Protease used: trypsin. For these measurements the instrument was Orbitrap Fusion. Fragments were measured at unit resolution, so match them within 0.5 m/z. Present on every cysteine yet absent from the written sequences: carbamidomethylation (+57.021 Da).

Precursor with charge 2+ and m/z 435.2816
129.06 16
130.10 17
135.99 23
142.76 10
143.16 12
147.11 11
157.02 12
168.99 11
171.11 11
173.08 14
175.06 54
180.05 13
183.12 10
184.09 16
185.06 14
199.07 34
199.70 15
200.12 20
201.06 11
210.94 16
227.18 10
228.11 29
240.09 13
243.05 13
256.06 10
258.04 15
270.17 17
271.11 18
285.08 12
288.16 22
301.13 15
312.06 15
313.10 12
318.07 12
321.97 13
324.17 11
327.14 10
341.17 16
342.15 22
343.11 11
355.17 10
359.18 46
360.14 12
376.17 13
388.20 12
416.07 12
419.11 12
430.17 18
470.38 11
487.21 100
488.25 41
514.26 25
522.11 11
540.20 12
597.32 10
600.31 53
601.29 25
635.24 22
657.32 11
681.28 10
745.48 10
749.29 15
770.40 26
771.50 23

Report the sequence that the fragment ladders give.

From precursor m/z 435.2816 and charge 2+, the neutral mass comes to 868.549 Da.

For the y series, read from the C-terminus and start from water plus a proton (19.018):
y1 175.06: +156.04 = R
y2 288.16: +113.10 = L/I
y3 359.18: +71.02 = A
y4 430.17: +70.99 = A
y5 487.21: +57.04 = G
y6 600.31: +113.10 = L/I
y8 770.40: +170.09 = a gap that could be A + V, or G + L/I
Subtracting the last y ion from MH+: 99.16 = V

Result: V[gap 170.09]LGAALR, incomplete where a mass is shown. Any L could be I.

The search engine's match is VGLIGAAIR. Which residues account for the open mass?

GL weighs 170.106, for the gap of 170.09.
Peptide mass: 868.549 Da (calculated).

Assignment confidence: 0.99
Identified fragments:
* 487.21 = y5
* 175.06 = y1
* 600.31 = y6
* 359.18 = y3
* 488.25 = y5 isotope
* 770.40 = y8
* 601.29 = y6 isotope
* 288.16 = y2
* 342.15 = y3-17
* 271.11 = y2-17
* 430.17 = y4
* 270.17 = b3 or y2-18
* 341.17 = y3-18
* 129.06 = a2
* 157.02 = b2
* 360.14 = y3 isotope